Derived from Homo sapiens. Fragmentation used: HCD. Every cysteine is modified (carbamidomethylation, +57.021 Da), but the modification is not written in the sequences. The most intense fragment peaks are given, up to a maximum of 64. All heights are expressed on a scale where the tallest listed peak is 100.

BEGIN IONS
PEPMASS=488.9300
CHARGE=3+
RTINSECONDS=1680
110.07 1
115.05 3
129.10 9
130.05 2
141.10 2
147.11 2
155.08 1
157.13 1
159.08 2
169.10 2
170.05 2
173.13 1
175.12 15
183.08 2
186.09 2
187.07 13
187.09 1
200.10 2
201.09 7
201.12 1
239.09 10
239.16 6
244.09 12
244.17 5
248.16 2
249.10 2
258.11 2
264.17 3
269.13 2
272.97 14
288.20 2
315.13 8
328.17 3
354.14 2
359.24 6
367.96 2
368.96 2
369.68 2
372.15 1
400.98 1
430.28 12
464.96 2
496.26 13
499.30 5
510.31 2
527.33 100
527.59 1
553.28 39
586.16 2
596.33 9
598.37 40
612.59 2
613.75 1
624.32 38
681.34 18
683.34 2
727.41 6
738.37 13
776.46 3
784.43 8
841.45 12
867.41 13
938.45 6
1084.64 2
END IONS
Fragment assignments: 175.12: y1 +R, 288.20: y2 +L, 359.24: y3 +A, 430.28: y4 +A, 527.33: y5 +P, 264.17: y5 2+, 598.37: y6 +A, 727.41: y7 +E, 784.43: y8 +G, 841.45: y9 +G, 328.17: b4, 496.26: b6 +PA, 553.28: b7 +G, 624.32: b8 +A, 681.34: b9 +G, 738.37: b10 +G, 369.68: b10 2+, 867.41: b11 +E, 938.45: b12 +A, 510.31: y5-NH3, 596.33: a8, 115.05: internal-GG, 141.10: internal-PA-CO, 155.08: internal-GP, 159.08: internal-GE-CO, 169.10: internal-PA, 183.08: internal-EA-H2O, 186.09: internal-GAG, 187.07: internal-GE, 200.10: internal-AGA, 201.09: internal-EA, 244.09: internal-GGE, 258.11: internal-GEA, 269.13: internal-GGGP, 315.13: internal-AGGE
Top hit: RGGGPAGAGGEAPAALR (very likely, 90%)
PTMs: none | Error: +6.0 ppm | Matched intensity: 82% | Protein's organism: Homo sapiens | Neutral mass: 1463.768 Da | Residues the ladder does not order: R1-G4, P5-A6